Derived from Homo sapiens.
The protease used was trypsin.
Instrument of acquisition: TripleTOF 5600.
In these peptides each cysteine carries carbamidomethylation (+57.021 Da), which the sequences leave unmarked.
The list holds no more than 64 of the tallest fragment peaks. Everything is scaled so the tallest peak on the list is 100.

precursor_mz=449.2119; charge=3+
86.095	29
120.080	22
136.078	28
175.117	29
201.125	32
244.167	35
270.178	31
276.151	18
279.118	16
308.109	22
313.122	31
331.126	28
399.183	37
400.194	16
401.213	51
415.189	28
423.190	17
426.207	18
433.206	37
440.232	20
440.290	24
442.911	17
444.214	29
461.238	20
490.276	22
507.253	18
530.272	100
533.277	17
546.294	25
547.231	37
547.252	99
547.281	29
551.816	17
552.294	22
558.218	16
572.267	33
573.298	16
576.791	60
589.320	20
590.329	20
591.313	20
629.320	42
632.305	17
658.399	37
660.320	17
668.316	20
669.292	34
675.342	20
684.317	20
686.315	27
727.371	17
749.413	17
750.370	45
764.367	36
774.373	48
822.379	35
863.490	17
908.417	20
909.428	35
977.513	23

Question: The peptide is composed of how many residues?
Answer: Peptide length = 11 residues.

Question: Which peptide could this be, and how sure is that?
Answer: QSDIQNLNEER, probability 0.90

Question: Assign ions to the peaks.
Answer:
y1 175.117
y3 433.206
y4 547.252
y5 660.320
y6 774.373
b3 331.126
b4 444.214
b5 572.267
b6 686.315
y3-H2O 415.189
b6-NH3 669.292
immonium L/I 86.095